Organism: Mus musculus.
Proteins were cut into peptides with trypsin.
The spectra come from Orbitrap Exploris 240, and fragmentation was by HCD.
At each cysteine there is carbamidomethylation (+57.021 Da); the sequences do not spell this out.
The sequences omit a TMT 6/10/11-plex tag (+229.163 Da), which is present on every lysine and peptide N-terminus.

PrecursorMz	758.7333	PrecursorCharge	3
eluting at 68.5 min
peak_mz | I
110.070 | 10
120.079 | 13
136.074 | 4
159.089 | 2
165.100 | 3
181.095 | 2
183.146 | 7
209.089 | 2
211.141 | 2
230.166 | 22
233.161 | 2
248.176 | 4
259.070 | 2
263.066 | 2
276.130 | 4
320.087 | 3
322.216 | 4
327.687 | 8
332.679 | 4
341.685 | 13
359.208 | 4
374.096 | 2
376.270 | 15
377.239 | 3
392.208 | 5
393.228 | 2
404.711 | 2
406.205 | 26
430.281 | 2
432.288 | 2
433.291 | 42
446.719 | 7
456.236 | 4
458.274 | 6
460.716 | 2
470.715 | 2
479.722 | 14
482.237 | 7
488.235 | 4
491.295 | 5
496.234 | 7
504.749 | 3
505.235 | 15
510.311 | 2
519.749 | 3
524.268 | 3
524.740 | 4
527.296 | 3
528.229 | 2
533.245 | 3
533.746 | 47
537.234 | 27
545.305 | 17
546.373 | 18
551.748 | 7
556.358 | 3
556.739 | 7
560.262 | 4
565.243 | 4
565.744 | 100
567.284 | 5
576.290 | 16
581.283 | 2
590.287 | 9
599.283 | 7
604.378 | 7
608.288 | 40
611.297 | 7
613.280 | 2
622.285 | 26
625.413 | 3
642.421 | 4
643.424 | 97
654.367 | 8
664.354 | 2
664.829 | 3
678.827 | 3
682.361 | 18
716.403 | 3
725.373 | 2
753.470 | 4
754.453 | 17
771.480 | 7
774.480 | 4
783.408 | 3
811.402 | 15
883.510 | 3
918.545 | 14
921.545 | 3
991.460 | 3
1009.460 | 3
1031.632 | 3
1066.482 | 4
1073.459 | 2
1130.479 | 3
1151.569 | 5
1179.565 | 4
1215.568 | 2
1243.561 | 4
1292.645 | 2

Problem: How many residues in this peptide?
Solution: 16 residues long.

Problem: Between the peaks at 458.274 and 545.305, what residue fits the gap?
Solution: The observed gap, 87.031, agrees with the residue mass of serine (S), 87.032.

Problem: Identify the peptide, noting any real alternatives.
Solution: EVSHEM(ox)DGLIFQPIGK [0.99]

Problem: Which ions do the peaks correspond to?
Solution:
m/z 110.070: immonium H
m/z 120.079: immonium F
m/z 183.146: int. PI-CO
m/z 211.141: int. PI
m/z 230.166: intact tag
m/z 263.066: int. M(ox)D
m/z 276.130: int. FQ
m/z 320.087: int. M(ox)DG
m/z 322.216: y4++
m/z 332.679: b4-H2O++
m/z 341.685: b4++
m/z 359.208: b1+
m/z 376.270: y1+
m/z 406.205: b5++
m/z 430.281: a2+
m/z 433.291: y2+
m/z 458.274: b2+
m/z 470.715: b6-H2O++
m/z 479.722: b6++
m/z 527.296: b3-H2O+
m/z 528.229: b7-H2O++
m/z 537.234: b7++
m/z 545.305: b3+
m/z 546.373: y3+
m/z 556.739: b8-H2O++
m/z 565.744: b8++
m/z 613.280: b9-H2O++
m/z 622.285: b9++
m/z 625.413: y4-H2O+
m/z 643.424: y4+
m/z 654.367: a4+
m/z 664.354: b4-H2O+
m/z 678.827: b10++
m/z 682.361: b4+
m/z 754.453: y5-NH3+
m/z 771.480: y5+
m/z 783.408: a5+
m/z 811.402: b5+
m/z 918.545: y6+
m/z 1009.460: b7-CH4SO+
m/z 1031.632: y7+
m/z 1066.482: b8-CH4SO+
m/z 1073.459: b7+
m/z 1130.479: b8+
m/z 1179.565: b9-CH4SO+
m/z 1215.568: a9+
m/z 1243.561: b9+
m/z 1292.645: b10-CH4SO+

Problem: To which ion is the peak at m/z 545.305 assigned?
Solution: Ion: b3+. m/z: 545.305. Corresponds to the first 3 residues (EVS), charge 1+.

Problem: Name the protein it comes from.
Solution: mRNA-capping enzyme (Rngtt, O55236), residues 432 to 447.